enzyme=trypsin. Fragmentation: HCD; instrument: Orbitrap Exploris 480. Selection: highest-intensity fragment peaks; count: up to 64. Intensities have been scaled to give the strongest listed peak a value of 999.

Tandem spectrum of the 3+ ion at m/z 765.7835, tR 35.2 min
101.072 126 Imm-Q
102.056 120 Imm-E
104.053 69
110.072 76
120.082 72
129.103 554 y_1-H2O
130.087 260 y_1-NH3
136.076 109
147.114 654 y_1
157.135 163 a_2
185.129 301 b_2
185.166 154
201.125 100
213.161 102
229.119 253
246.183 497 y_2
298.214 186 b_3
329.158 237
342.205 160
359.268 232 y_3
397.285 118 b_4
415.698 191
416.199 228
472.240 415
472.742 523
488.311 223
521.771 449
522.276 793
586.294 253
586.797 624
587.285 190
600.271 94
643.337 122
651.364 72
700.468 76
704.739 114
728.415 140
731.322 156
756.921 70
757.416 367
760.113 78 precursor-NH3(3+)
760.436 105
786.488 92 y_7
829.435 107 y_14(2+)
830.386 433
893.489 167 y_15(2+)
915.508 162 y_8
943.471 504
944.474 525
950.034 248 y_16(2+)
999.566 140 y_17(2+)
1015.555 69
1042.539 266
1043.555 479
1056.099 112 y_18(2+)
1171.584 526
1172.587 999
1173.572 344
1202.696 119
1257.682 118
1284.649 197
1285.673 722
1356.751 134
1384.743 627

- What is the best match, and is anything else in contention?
  #1 LALVLKDLEEKQEDLQALVK	0.99
Likely also present: RGDAAEMVLVELVK, 2+, precursor 765.43. Ions: 329.158 = b_3 | 488.311 = y_4 | 700.468 = y_6 | 731.322 = b_7 | 830.386 = b_8 | 943.471 = b_9 | 1042.539 = b_10 | 1171.584 = b_11